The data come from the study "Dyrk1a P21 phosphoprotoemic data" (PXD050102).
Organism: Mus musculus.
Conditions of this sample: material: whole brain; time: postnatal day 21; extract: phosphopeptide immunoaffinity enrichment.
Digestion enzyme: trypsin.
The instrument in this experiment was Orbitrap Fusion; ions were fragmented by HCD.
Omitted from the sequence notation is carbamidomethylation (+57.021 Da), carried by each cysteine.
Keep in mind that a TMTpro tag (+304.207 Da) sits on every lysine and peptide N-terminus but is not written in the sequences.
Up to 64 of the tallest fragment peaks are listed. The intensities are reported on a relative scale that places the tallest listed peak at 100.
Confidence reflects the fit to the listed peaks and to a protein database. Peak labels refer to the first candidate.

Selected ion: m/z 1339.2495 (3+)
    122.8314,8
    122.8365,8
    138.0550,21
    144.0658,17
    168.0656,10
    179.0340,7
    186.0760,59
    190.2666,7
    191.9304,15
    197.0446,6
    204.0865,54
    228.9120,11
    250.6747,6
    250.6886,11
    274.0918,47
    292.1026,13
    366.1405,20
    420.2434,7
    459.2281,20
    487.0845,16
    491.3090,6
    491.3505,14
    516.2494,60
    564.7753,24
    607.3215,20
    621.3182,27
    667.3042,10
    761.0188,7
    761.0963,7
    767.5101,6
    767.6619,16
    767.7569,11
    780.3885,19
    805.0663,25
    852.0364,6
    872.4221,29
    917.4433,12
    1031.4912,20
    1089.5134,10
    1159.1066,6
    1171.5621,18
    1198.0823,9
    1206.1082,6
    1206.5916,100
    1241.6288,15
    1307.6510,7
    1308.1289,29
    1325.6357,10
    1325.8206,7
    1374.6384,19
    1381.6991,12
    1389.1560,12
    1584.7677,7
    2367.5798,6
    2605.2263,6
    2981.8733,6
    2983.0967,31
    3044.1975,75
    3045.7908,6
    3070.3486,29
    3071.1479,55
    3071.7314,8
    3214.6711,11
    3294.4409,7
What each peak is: no assignments
What it could be: unassigned
Observed mass: 4014.727 Da